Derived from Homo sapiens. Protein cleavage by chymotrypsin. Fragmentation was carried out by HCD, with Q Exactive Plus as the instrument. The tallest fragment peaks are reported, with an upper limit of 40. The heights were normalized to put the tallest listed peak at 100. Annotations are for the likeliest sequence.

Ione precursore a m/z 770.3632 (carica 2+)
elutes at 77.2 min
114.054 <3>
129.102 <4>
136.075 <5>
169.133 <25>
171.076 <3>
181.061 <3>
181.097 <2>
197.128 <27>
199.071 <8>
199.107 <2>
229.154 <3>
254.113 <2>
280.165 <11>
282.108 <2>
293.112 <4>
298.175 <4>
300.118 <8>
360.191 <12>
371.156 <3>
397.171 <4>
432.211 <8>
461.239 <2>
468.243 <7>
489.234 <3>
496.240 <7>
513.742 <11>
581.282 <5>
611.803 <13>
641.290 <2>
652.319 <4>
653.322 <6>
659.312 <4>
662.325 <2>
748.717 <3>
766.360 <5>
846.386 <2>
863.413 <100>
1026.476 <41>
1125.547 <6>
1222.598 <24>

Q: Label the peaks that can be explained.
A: 581.28 (y4); 652.32 (y5); 766.36 (y6); 863.41 (y7); 432.21 (y7^2); 1026.48 (y8); 513.74 (y8^2); 1125.55 (y9); 1222.60 (y10); 611.80 (y10^2); 662.33 (y11^2); 846.39 (y7-NH3); 653.32 (y11-H2O^2); 199.07 (b2-H2O); 300.12 (b3-H2O); 397.17 (b4-H2O); 496.24 (b5-H2O); 169.13 (PV-CO internal); 181.10 (TP-H2O internal); 197.13 (PV internal); 199.11 (TP internal); 280.17 (TPV-H2O internal); 298.18 (TPV internal); 360.19 (PVY internal); 461.24 (TPVY internal); 136.08 (Y immonium)

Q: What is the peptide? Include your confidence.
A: ESTPVYPNAGRYW
P(correct): 0.99

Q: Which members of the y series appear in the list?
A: y4, y5, y6, y7, y8, y9, y10 and y11.

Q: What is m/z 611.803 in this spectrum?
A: It is y10^2 at m/z 611.803: the last 10 residues (PVYPNAGRYW), charge 2+.

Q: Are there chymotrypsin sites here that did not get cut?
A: It contains 1, located after Y12.

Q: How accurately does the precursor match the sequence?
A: The deviation from the calculated m/z of 770.3650 is -2.3 ppm.